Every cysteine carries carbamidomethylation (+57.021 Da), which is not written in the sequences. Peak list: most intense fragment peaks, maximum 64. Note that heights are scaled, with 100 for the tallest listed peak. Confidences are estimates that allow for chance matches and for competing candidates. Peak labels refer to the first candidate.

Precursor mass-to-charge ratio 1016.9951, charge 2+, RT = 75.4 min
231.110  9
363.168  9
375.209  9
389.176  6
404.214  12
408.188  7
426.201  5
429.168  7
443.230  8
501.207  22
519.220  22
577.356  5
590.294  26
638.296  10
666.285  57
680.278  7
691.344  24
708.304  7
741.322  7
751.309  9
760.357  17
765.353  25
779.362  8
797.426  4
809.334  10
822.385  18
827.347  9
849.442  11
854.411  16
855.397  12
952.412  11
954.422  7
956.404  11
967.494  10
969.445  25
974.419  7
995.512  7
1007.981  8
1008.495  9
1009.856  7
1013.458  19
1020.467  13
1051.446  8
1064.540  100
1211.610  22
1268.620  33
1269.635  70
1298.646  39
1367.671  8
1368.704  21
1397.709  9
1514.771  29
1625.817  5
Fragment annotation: 404.214 (y3 +QEK), 590.294 (y4 +W), 691.344 (y5 +T), 854.411 (y6 +Y), 967.494 (y7 +I), 1064.540 (y8 +P), 1211.610 (y9 +F), 1268.620 (y10 +G), 1514.771 (y12 +FV), 519.220 (b4), 666.285 (b5 +F), 765.353 (b6 +V), 822.385 (b7 +G), 969.445 (b8 +F), 1625.817 (y13-NH3), 501.207 (b4-H2O), 952.412 (b8-NH3), 363.168 (a3), 638.296 (a5), 1007.981 (precursor-H2O^2+), 1008.495 (precursor-NH3^2+)
Match: [+26.0157]-NYSQFVGFPIYTWQEK (prob. 90%)
Matched intensity: 56%
Bonds covered: 10 of 15
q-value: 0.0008
Observed mass: 2031.976 Da
Residues whose order the peaks leave open: N1-Q4, Q14-K16

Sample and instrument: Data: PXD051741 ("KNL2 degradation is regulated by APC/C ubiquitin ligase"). Sampled organism(s): Arabidopsis thaliana. Sample details: extract: IgG bead affinity purification, in-gel tryptic digest. The digesting enzyme was trypsin. The mass spectrometer was maXis.